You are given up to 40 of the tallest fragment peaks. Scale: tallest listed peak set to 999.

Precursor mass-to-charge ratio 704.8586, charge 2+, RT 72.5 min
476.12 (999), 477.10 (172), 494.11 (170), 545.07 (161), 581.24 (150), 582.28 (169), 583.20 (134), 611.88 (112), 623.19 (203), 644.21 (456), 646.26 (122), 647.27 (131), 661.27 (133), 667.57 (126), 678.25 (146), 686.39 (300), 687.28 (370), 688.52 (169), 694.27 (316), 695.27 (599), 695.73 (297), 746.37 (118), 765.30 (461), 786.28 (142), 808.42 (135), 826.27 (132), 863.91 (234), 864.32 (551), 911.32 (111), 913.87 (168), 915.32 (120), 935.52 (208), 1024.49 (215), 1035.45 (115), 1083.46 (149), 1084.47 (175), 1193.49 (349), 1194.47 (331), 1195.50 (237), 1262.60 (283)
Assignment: SAEWAVAAEYAIK
Estimated probability: 0.99
Elemental formula: C65H97N15O20 | Monoisotopic mass: 1407.7034 Da | Precursor mass error: -0.6 ppm | Matched intensity: 48% | Peptide ends: one end was not made by the enzyme
Peak identities:
494.11 → y4
623.19 → y5
694.27 → y6
765.30 → y7
864.32 → y8
935.52 → y9
661.27 → y12^2+
545.07 → b5
644.21 → b6
786.28 → b8
915.32 → b9
1262.60 → b12
476.12 → y4-H2O
695.73 → parent-H2O^2+
477.10 → y4-H2O 13C

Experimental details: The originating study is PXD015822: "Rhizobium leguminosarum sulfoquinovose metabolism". Origin (species): Rhizobium cf. leguminosarum. Protease used: trypsin. Precursors were fragmented using CID; instrument: LTQ Orbitrap Elite. Fragments were measured at unit resolution, so match them within 0.5 m/z.